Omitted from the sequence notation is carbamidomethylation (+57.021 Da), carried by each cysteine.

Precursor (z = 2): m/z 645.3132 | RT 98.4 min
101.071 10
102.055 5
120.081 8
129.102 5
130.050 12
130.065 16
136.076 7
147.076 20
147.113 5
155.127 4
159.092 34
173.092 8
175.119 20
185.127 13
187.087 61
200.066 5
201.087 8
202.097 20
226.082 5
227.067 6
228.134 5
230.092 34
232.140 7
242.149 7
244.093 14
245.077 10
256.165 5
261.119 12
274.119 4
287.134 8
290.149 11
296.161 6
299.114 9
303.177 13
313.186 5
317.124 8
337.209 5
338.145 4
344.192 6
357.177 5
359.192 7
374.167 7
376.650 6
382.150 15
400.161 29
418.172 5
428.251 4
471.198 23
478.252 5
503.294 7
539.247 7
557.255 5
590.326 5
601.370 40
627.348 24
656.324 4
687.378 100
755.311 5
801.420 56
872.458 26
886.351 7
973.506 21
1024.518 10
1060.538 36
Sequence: (+43.01)-WSTANPSTVAGR
ID confidence: 99%
Molecular formula: C54H84N18O19
Source protein: CLIP-associating protein 2 (CLASP2, O75122)
Location: 339-350
Species: Homo sapiens
Neutral mass: 1288.612 Da
Matched peaks:
101.071 10 ?
102.055 5 ?
120.081 8 ?
129.102 5 ?
130.050 12 ?
130.065 16 ?
136.076 7 ?
147.076 20 ?
147.113 5 ?
155.127 4 ?
159.092 34 imm. W
173.092 8 int TA
175.119 20 y1
185.127 13 ?
187.087 61 ?
200.066 5 ?
201.087 8 ?
202.097 20 a1
226.082 5 ?
227.067 6 ?
228.134 5 int VAG
230.092 34 b1
232.140 7 y2
242.149 7 ?
244.093 14 ?
245.077 10 ?
256.165 5 ?
261.119 12 ?
274.119 4 ?
287.134 8 int TAN
290.149 11 ?
296.161 6 ?
299.114 9 b2-H2O
303.177 13 y3
313.186 5 ?
317.124 8 b2
337.209 5 ?
338.145 4 ?
344.192 6 y7++
357.177 5 ?
359.192 7 int STVA
374.167 7 int STAN
376.650 6 ?
382.150 15 ?
400.161 29 b3-H2O
418.172 5 b3
428.251 4 ?
471.198 23 b4-H2O
478.252 5 y10-H2O++
503.294 7 y5
539.247 7 ?
557.255 5 ?
590.326 5 y6
601.370 40 ?
627.348 24 ?
656.324 4 ?
687.378 100 y7
755.311 5 ?
801.420 56 y8
872.458 26 y9
886.351 7 ?
973.506 21 y10
1024.518 10 ?
1060.538 36 y11

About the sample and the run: Origin (species): Homo sapiens. Proteolysis was carried out with trypsin. Peptides were fragmented with HCD.